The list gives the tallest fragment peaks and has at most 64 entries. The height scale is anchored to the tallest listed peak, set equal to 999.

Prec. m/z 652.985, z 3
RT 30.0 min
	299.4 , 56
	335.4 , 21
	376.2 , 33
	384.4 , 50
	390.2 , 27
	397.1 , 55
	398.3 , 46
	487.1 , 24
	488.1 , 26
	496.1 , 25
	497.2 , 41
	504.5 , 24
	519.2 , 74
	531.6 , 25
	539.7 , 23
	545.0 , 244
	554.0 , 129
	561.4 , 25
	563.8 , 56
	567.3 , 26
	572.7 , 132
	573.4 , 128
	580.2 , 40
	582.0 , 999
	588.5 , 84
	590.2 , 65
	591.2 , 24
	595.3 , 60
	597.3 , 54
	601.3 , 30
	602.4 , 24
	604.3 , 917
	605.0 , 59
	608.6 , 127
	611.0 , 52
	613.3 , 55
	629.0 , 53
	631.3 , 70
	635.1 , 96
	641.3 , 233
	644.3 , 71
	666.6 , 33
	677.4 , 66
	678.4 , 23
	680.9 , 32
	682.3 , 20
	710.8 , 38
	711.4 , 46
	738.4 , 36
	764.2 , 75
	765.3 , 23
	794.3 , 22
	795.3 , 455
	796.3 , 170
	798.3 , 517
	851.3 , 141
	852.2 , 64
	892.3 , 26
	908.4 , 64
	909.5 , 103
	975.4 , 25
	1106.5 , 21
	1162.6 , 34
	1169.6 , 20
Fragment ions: y3 = 390.2, b1 = 397.1, b3-H3PO4 = 487.1, y4 = 519.2, b8-H2O^2+ = 545.0, b8^2+ = 554.0, b3-H2O = 567.3, y11-H2O^2+ = 572.7, y11^2+ = 582.0, b9-H2O^2+ = 588.5, y5 = 590.2, y5 isotope = 591.2, b11-H3PO4^2+ = 635.1, y6 = 677.4, y6 isotope = 678.4, b4 = 682.3, y7 = 764.2, y7 isotope = 765.3, b5 = 795.3, b5 isotope = 796.3, y8 = 851.3, y8 isotope = 852.2, b7-H2O = 975.4, b8 = 1106.5, y11 = 1162.6
Shortlist:
1. [+229.1629]-S[+79.9663]STPLPTISSSAENTR 60%
2. [+229.1629]-SST[+79.9663]PLPTISSSAENTR 25%
3. [+229.1629]-SS[+79.9663]TPLPTISSSAENTR 15%
Observed mass: 1955.933 Da

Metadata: The sample originates from Homo sapiens. The study examines how short (3 h) amino acid withdrawal remodels the phosphoproteome of cytosolic and nuclear fractions of HEK293T cells. Fractionated samples from fed and starved cells were combined by TMT labelling, enriched for phosphopeptides and split into high-pH fractions. The sample: strain: HEK293T; material: cells; extract: phosphopeptide enrichment (Fe-NTA); fraction: 6. Proteins were cut into peptides with trypsin. Fragment spectra were generated by CID and measured on Orbitrap Fusion Lumos. Expect fragment mass errors of up to 0.5 m/z.